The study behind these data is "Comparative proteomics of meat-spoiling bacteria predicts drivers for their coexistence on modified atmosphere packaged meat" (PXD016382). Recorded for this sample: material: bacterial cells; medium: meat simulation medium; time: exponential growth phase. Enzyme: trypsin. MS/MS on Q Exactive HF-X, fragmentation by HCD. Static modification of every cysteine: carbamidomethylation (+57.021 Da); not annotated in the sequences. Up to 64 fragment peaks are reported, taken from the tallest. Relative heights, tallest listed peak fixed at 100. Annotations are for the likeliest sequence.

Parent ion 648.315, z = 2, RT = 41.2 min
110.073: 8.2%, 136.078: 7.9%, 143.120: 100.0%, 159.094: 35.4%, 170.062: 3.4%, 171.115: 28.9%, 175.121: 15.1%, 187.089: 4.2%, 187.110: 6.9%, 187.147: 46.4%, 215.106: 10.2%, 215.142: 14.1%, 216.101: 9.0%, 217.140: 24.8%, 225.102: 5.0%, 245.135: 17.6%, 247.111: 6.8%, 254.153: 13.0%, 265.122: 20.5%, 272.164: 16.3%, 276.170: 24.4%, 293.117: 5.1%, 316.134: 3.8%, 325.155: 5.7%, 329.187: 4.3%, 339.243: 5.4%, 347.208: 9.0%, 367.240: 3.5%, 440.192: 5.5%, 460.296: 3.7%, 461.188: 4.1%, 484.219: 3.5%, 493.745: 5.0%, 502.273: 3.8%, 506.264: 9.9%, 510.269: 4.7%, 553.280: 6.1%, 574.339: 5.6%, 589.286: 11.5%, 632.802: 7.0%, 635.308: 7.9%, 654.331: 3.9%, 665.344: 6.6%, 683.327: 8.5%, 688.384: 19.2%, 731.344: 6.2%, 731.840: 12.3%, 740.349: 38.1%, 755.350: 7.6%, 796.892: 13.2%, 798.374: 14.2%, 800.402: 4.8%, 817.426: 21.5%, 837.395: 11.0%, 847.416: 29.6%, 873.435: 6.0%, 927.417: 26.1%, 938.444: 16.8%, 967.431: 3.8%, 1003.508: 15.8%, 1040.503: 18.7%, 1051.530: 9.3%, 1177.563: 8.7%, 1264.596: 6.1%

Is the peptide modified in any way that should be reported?
No.

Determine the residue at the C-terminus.
Arginine, written R.

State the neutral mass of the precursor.
Multiplying (m/z − 1.00728) by 2 gives a neutral mass of 1294.615 Da.

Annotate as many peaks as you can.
[(175.121, "y1 +R"), (276.170, "y2 +T"), (347.208, "y3 +A"), (460.296, "y4 +L"), (574.339, "y5 +N"), (688.384, "y6 +N"), (817.426, "y7 +E"), (1003.508, "y8 +W"), (293.117, "b2 +EY"), (800.402, "y7-NH3"), (493.745, "y8-NH3 2+"), (461.188, "b3-H2O"), (265.122, "a2"), (136.078, "imm. Y"), (159.094, "imm. W")]

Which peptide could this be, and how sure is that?
EYWENNLATR
Confidence: near certain, 99%
Probably co-isolated: MLLTGDYAQQR (2+, m/z 648.33): b2 245.135, y5 665.344, y7 837.395, y8 938.444, y9 1051.530